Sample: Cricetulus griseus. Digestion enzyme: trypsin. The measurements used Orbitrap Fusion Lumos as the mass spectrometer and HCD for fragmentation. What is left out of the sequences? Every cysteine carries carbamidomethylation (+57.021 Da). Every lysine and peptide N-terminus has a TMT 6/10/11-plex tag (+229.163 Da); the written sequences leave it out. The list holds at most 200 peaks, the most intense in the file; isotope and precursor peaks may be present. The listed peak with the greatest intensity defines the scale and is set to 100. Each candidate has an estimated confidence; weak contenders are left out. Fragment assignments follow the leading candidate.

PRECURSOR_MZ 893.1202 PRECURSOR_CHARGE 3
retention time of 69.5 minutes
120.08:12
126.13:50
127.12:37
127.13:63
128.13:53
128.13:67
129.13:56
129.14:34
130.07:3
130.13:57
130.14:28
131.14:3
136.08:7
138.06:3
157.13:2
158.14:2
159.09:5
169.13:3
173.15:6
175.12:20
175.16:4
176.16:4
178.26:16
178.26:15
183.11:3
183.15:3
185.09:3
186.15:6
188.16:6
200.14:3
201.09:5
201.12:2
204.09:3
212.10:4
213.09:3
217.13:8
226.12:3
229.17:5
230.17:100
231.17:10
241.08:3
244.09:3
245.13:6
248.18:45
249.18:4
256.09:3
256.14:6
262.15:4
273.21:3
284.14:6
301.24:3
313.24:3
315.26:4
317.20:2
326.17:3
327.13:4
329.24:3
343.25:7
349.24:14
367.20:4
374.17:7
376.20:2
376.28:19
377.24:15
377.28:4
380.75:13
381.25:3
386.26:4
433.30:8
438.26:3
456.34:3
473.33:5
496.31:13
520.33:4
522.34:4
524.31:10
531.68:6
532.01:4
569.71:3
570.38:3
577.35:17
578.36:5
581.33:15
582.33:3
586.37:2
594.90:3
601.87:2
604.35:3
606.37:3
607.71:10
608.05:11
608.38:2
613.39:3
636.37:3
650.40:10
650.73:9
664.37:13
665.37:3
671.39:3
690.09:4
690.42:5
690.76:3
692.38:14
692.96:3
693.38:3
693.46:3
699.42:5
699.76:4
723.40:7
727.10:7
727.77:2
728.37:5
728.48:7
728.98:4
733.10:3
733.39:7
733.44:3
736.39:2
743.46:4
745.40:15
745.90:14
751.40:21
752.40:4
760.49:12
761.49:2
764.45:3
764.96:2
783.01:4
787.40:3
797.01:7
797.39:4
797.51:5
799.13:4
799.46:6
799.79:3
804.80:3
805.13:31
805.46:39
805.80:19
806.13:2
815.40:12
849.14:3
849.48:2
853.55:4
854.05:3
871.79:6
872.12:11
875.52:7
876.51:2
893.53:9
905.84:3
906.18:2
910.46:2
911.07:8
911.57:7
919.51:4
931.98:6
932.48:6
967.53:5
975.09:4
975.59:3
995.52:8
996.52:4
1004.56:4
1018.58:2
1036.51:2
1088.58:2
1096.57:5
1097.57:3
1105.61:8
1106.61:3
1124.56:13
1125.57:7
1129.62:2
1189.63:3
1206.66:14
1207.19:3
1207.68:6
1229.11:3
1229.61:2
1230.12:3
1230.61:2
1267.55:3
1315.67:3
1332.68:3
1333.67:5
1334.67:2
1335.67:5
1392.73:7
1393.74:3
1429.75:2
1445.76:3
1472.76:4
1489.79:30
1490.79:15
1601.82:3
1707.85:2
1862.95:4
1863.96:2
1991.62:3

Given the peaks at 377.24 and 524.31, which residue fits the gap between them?
It works out to 147.07, which fits phenylalanine (F) (residue mass 147.07).

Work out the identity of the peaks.
175.12 is y1+ | 760.49 is y4+ | 380.75 is y4++ | 875.52 is y5+ | 438.26 is y5++ | 1004.56 is y6+ | 1105.61 is y7+ | 1206.66 is y8+ | 1392.73 is y9+ | 1489.79 is y10+ | 745.40 is y10++ | 1862.95 is y13+ | 931.98 is y13++ | 377.24 is b1+ | 524.31 is b2+ | 581.33 is b3+ | 728.37 is b4+ | 815.40 is b5+ | 743.46 is y4-NH3+ | 1088.58 is y7-NH3+ | 1189.63 is y8-NH3+ | 1472.76 is y10-NH3+ | 736.39 is y10-H2O++ | 664.37 is b4-CH4SO+ | 751.40 is b5-CH4SO+ | 797.39 is b5-H2O+ | 995.52 is b7-CH4SO+ | 1124.56 is b8-CH4SO+ | 349.24 is a1+ | 496.31 is a2+ | 787.40 is a5+ | 871.79 is parent-CH4SO+++ | 374.17 is internal PFE | 586.37 is internal KVE | 120.08 is imm. F | 159.09 is imm. W | 230.17 is tag ion | 126.13 is reporter | 127.12 is reporter | 127.13 is reporter | 128.13 is reporter | 128.13 is reporter | 129.13 is reporter | 129.14 is reporter | 130.13 is reporter | 130.14 is reporter | 131.14 is reporter | 231.17 is tag ion iso1 | 381.25 is y4++ iso1 | 582.33 is b3+ iso1 | 665.37 is b4-CH4SO+ iso1 | 745.90 is y10++ iso1 | 752.40 is b5-CH4SO+ iso1 | 761.49 is y4+ iso1 | 872.12 is parent-CH4SO+++ iso1 | 932.48 is y13++ iso1 | 996.52 is b7-CH4SO+ iso1 | 1106.61 is y7+ iso1 | 1125.57 is b8-CH4SO+ iso1 | 1393.74 is y9+ iso1 | 1490.79 is y10+ iso1 | 1863.96 is y13+ iso1

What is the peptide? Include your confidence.
FFGM[+15.9949]SPFEPWTTEDKVER (confident)

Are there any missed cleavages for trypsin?
The enzyme failed to cut after K15, giving a count of 1.

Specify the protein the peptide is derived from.
NADH dehydrogenase [ubiquinone] 1 alpha subcomplex subunit 9, mitochondrial (Ndufa9, G3GUK6), residues 304 to 321.